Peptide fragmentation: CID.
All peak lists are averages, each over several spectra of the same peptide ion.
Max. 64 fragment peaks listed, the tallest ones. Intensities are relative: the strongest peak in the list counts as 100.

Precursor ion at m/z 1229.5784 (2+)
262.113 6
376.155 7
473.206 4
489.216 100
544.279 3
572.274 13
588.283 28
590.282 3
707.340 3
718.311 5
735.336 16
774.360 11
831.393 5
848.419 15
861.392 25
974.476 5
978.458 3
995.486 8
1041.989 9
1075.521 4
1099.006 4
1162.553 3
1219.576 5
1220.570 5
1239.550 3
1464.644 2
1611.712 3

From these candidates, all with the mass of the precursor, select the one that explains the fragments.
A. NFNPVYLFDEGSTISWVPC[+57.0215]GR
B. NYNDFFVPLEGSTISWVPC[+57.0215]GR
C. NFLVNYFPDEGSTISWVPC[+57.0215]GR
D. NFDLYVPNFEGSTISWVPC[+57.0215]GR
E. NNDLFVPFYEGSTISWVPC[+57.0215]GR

Pick A, NFNPVYLFDEGSTISWVPC[+57.0215]GR.

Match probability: 99%
Fragment annotation: 262.113 is b2, 376.155 is b3, 473.206 is b4, 489.216 is y4, 544.279 is a5, 572.274 is b5, 588.283 is y5, 707.340 is a6, 718.311 is b6-NH3, 735.336 is b6, 774.360 is y6, 831.393 is b7-NH3, 848.419 is b7, 861.392 is y7, 974.476 is y8, 978.458 is b8-NH3, 995.486 is b8, 1041.989 is y18^2, 1075.521 is y9, 1099.006 is y19^2, 1162.553 is y10, 1219.576 is y11, 1220.570 is y11 iso1, 1239.550 is b10